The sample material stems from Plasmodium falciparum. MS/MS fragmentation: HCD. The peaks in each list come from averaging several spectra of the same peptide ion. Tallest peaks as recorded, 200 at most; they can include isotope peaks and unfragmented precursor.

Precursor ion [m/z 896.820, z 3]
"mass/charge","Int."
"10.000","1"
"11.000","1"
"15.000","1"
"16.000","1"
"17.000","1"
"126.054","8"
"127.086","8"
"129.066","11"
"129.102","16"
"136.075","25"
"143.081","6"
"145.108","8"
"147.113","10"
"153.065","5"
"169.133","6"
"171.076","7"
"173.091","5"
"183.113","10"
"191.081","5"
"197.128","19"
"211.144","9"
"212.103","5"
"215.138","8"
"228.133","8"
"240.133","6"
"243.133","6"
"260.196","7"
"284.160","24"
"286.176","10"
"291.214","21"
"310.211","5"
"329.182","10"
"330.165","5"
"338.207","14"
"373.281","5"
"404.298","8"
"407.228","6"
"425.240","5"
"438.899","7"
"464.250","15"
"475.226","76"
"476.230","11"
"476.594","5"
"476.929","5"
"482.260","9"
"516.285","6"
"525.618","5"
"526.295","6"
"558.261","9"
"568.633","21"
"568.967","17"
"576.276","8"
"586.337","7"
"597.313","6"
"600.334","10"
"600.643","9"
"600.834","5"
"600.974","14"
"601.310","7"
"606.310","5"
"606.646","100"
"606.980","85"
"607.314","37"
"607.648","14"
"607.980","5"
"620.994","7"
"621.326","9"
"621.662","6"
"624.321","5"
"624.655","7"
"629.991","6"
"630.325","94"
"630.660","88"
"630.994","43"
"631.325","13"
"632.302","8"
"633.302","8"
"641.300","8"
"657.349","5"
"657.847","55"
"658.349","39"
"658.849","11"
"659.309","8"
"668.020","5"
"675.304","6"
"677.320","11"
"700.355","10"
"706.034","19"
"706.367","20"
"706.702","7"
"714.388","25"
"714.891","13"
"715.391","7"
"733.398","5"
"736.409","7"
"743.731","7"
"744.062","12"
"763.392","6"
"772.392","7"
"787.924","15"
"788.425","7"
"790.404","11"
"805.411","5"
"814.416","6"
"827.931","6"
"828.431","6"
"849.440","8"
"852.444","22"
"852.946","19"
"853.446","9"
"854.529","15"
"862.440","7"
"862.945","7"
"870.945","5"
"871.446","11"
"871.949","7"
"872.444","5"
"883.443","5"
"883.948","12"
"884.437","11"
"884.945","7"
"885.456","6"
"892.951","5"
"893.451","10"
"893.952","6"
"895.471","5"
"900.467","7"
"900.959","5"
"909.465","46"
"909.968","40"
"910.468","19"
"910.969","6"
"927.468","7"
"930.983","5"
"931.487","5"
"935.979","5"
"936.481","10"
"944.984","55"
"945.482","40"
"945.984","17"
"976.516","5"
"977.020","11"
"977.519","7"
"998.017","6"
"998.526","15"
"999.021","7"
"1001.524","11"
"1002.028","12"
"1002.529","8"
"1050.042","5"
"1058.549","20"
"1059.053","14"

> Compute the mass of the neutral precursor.
2687.438 Da, the result of (m/z minus 1.00728) times 3.

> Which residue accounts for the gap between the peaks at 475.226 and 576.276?
The residue mass of threonine (T) is 101.048, which matches the gap of 101.050.

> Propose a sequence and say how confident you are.
(itraq4)-TNDTTLHK(itraq4)DLFENALNLINTI
Posterior probability: 0.99

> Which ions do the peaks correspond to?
[(475.226, "b3"), (576.276, "b4"), (677.320, "b5"), (790.404, "b6"), (927.468, "b7"), (600.334, "b8(2+)"), (657.847, "b9(2+)"), (714.388, "b10(2+)"), (787.924, "b11(2+)"), (852.444, "b12(2+)"), (909.465, "b13(2+)"), (944.984, "b14(2+)"), (1001.524, "b15(2+)"), (1058.549, "b16(2+)"), (215.138, "y2-H2O"), (329.182, "y3-H2O"), (330.165, "y3-NH3"), (558.261, "b4-H2O"), (659.309, "b5-H2O"), (772.392, "b6-H2O"), (900.467, "b13-H2O(2+)"), (935.979, "b14-H2O(2+)"), (1050.042, "b16-NH3(2+)"), (145.108, "tag ion"), (476.230, "b3 isotope"), (600.834, "b8(2+) isotope"), (658.349, "b9(2+) isotope"), (658.849, "b9(2+) 2nd isotope"), (714.891, "b10(2+) isotope"), (715.391, "b10(2+) 2nd isotope"), (788.425, "b11(2+) isotope"), (852.946, "b12(2+) isotope"), (853.446, "b12(2+) 2nd isotope"), (900.959, "b13-H2O(2+) isotope"), (909.968, "b13(2+) isotope"), (910.468, "b13(2+) 2nd isotope"), (910.969, "b13(2+) 3rd isotope"), (936.481, "b14-H2O(2+) isotope"), (945.482, "b14(2+) isotope"), (945.984, "b14(2+) 2nd isotope"), (1002.028, "b15(2+) isotope"), (1002.529, "b15(2+) 2nd isotope"), (1059.053, "b16(2+) isotope")]

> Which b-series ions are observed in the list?
b3, b4, b5, b6, b7, b8, b9, b10, b11, b12, b13, b14, b15 and b16.

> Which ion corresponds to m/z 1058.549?
The peak at m/z 1058.549 is the ion b16(2+), which here means the first 16 residues (TNDTTLHKDLFENALN), charge 2+.